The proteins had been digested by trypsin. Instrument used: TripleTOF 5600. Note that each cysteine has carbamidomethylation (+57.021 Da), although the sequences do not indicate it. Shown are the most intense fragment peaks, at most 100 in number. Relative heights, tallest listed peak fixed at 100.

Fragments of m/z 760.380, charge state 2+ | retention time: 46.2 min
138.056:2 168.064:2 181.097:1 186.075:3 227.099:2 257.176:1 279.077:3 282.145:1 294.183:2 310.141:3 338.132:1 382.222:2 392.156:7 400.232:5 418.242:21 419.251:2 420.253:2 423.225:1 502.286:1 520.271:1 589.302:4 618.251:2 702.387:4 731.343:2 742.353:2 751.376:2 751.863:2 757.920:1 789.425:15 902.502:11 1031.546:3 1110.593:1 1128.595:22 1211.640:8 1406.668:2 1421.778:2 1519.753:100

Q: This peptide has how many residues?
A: The peptide has 13 residues.

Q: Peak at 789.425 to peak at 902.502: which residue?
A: The gap equals 113.077 and corresponds to leucine or isoleucine (L/I), which has a residue mass of 113.084.

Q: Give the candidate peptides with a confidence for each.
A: IPT[Phospho]PEISLSNNVR
Probability: 99%

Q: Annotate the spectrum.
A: 589.30 -> y5 | 702.39 -> y6 | 789.43 -> y7 | 902.50 -> y8 | 1031.55 -> y9 | 1128.60 -> y10 | 1406.67 -> y12 | 392.16 -> b3 | 618.25 -> b5 | 1110.59 -> y10-H2O | 1211.64 -> y11-H3PO4 | 294.18 -> b3-H3PO4 | 520.27 -> b5-H3PO4 | 751.38 -> parent-H2O 2+ | 751.86 -> parent-NH3 2+ | 1519.75 -> parent

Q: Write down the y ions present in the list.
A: y5, y6, y7, y8, y9, y10 and y12.

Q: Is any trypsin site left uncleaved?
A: None.